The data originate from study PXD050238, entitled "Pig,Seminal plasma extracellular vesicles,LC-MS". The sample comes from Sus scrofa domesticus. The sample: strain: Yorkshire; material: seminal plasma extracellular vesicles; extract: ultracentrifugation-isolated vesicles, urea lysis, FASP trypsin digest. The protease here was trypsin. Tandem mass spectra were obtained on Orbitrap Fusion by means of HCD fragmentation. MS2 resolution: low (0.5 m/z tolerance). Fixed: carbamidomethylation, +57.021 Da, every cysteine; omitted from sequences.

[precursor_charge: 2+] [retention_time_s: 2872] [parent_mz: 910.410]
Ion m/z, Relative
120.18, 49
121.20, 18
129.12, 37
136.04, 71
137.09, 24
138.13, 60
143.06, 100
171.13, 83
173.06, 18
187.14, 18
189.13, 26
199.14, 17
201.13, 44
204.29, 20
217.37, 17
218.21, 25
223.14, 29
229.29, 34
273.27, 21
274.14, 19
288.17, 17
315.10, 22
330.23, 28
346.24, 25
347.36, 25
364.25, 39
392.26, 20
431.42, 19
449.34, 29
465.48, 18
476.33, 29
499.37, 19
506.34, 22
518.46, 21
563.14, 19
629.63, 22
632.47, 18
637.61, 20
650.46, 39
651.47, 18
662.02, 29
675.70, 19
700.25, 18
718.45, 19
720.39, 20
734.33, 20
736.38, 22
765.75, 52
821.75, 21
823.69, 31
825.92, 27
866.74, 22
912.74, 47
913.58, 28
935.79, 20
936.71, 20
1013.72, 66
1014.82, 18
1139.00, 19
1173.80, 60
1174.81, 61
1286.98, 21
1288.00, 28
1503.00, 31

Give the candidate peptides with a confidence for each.
1. AVFDTLCTFDSSEEAK (confident, 99%)

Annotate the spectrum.
120.18 immonium F; 171.13 b2; 218.21 y2; 347.36 y3; 476.33 y4; 629.63 b6-H2O; 632.47 y6-H2O; 650.46 y6; 651.47 y6 M+1; 765.75 y7; 912.74 y8; 913.58 y8 M+1; 1013.72 y9; 1014.82 y9 M+1; 1173.80 y10; 1286.98 y11; 1503.00 y13